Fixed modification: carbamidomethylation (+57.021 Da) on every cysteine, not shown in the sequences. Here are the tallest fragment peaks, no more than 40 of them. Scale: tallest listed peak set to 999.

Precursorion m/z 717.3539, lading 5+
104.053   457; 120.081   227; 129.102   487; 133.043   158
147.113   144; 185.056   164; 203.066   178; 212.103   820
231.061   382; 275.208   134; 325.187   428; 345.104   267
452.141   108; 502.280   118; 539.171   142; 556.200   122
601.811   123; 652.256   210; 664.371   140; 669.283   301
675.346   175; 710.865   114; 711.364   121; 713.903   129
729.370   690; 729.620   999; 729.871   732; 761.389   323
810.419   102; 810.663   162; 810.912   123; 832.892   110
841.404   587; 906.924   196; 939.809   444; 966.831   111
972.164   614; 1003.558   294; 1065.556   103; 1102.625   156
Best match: DDNPNLPPLVRPEVDVMCTAFHDNEATFLKK (prob. 0.99)
Chemical formula: C157H244N42O50S2 | Calculated monoisotopic mass: 3581.7283 Da | Precursor error: +1.3 ppm | Bond coverage: 15 of 30 | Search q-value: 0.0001 | Residues whose order the peaks leave open: P4-N5, P8-E13, V14-V16, D23-L29
Marked peaks: 104.053 (imm. M) | 120.081 (imm. F) | 129.102 (y1-H2O) | 133.043 (imm. C(cam)) | 147.113 (y1) | 203.066 (a2) | 212.103 (int. NP) | 231.061 (b2) | 275.208 (y2) | 325.187 (int. PNL) | 345.104 (b3) | 539.171 (b5-NH3) | 556.200 (b5) | 601.811 (y10(2+)) | 652.256 (b6-NH3) | 669.283 (b6) | 675.346 (y11(2+)) | 710.865 (y12(2+)) | 711.364 (y12(2+) iso1) | 729.370 (b13(2+)) | 729.871 (b13(2+) iso1) | 761.389 (y13(2+)) | 832.892 (y14-NH3(2+)) | 841.404 (y14(2+)) | 906.924 (y15(2+)) | 939.809 (y24(3+)) | 972.164 (y25(3+)) | 1065.556 (y9)

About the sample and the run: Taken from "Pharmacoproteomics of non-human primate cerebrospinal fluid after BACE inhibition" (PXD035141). organism=Macaca mulatta. Recorded for this sample: material: cerebrospinal fluid. Digestion: trypsin. The fragmentation method was HCD, and the measurements were made on Q Exactive.